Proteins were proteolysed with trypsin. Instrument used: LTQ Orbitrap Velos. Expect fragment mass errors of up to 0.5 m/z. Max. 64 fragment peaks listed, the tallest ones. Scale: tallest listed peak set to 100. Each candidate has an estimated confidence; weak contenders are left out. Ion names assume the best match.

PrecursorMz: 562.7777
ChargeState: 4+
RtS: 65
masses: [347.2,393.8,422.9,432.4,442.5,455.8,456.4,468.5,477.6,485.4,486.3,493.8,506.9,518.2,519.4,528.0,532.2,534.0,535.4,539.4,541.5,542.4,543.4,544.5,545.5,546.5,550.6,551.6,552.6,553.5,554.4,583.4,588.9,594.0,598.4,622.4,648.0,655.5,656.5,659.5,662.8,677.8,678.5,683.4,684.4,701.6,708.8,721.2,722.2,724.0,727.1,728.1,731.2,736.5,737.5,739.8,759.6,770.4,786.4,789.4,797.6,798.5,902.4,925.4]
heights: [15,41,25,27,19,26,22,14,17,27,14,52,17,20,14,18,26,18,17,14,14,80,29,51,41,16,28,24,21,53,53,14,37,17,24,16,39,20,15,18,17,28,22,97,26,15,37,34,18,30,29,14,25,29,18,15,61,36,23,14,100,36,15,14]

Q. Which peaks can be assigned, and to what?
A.
mz,ion
797.6,b(14)^2+
683.4,b(12)^2+
542.4,y(6)
493.8,b(13)^3+
648.0,b(11)^2+
588.9,b(16)^3+
770.4,y(8)
543.4,y(6) isotope
485.4,y(5)
598.4,b(10)^2+
655.5,y(7)
739.8,b(13)^2+

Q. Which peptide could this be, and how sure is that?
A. HYDHPVSPM(ox)DVALDIGPGLAK
Assignment confidence: very high

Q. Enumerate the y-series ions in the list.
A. y5, y6, y7 and y8.